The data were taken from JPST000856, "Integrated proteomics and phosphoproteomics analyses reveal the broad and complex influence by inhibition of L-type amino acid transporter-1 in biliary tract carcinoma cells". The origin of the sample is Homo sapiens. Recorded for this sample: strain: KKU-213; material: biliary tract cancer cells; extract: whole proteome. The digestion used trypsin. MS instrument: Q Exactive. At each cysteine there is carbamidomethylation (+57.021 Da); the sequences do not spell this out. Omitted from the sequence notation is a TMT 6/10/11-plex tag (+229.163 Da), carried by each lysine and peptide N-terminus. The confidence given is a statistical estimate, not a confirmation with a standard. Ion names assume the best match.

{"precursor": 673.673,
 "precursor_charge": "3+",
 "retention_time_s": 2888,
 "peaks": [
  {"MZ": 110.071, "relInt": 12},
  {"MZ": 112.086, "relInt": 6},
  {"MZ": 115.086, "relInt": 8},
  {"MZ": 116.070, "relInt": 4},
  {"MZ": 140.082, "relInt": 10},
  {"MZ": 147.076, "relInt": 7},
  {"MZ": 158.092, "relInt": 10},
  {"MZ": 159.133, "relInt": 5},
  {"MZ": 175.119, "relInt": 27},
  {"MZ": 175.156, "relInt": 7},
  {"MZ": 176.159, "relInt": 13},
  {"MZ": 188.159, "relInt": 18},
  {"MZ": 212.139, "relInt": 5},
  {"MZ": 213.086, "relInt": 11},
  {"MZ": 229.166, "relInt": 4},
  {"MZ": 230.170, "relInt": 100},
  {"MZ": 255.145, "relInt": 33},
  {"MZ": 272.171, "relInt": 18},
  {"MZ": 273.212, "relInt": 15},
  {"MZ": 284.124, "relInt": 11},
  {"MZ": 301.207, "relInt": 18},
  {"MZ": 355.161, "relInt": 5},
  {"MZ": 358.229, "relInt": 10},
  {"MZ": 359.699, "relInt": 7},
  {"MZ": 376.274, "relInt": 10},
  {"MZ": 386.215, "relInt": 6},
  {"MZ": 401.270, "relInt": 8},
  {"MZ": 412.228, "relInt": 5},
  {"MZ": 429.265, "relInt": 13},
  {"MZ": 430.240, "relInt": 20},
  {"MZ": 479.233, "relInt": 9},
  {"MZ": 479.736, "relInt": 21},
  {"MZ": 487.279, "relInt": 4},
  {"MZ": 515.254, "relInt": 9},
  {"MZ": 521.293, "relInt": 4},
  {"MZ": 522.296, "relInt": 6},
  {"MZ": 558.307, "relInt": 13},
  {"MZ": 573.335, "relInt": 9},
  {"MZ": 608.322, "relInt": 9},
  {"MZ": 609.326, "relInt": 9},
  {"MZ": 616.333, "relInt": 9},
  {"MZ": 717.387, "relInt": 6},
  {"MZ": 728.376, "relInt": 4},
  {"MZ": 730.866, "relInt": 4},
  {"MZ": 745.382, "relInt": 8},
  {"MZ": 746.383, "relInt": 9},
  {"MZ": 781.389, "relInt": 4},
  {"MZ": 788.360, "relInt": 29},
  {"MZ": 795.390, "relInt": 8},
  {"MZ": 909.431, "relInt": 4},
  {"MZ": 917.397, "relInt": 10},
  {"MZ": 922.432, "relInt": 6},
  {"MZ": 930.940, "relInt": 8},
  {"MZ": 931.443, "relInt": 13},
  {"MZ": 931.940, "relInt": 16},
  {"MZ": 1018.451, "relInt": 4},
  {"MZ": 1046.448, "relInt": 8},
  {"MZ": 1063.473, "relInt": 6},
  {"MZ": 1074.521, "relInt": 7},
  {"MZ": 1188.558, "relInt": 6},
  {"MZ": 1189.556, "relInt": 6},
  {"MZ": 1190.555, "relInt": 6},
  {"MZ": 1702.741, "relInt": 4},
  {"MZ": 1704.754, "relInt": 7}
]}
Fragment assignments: 175.119: y1 +R, 272.171: y2 +P, 430.240: y4 +GT, 301.207: b1 +A, 358.229: b2 +G, 429.265: b3 +A, 558.307: b4 +E, 788.360: b6 +DD, 917.397: b7 +E, 1046.448: b8 +E, 730.866: b10++ +KG, 795.390: b11++ +E, 158.092: y1-NH3, 255.145: y2-NH3, 412.228: y4-H2O, 273.212: a1, 401.270: a3, 1018.451: a8, 112.086: imm(R-NH3), 230.170: cleaved tag
Proposed peptide: AGAEDDEEKGEGTPR [almost certain, 99%]
Monoisotopic mass: 2017.9958 Da
Intensity explained: 50%
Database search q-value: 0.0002
From protein: Zinc finger CCCH domain-containing protein 18 (ZC3H18, Q86VM9)
Residues: 150-164
Observed mass: 2017.997 Da
Order not shown by the fragments: K9-G10, G12-T13